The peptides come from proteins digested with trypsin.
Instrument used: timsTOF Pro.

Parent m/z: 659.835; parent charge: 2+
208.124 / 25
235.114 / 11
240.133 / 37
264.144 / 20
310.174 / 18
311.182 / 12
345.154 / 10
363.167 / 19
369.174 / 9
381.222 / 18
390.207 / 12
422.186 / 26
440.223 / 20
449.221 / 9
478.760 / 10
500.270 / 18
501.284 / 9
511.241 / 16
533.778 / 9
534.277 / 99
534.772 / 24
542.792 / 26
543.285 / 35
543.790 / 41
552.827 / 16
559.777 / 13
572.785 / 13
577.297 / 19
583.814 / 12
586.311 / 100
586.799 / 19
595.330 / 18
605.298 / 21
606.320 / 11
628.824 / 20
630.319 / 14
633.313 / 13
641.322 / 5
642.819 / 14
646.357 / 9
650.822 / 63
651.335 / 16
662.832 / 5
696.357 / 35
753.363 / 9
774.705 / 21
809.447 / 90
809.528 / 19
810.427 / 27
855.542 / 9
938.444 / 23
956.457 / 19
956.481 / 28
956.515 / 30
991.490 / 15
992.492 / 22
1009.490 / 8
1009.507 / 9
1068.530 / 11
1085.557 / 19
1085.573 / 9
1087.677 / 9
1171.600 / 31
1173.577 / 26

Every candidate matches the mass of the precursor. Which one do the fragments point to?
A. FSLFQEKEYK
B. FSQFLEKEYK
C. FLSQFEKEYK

B, namely FSQFLEKEYK.

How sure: 99%
Identified fragments:
  310.174 y2+
  696.357 y5+
  809.447 y6+
  956.515 y7+
  478.760 y7++
  542.792 y8++
  1171.600 y9+
  586.311 y9++
  235.114 b2+
  363.167 b3+
  1009.507 b8+
  586.799 b9++
  422.186 y3-NH3+
  533.778 y8-H2O++
  534.277 y8-NH3++
  577.297 y9-H2O++
  345.154 b3-H2O+
  605.298 b5-H2O+
  991.490 b8-H2O+
  992.492 b8-NH3+
  650.822 p-H2O++
  651.335 p-NH3++
  390.207 internal-FLE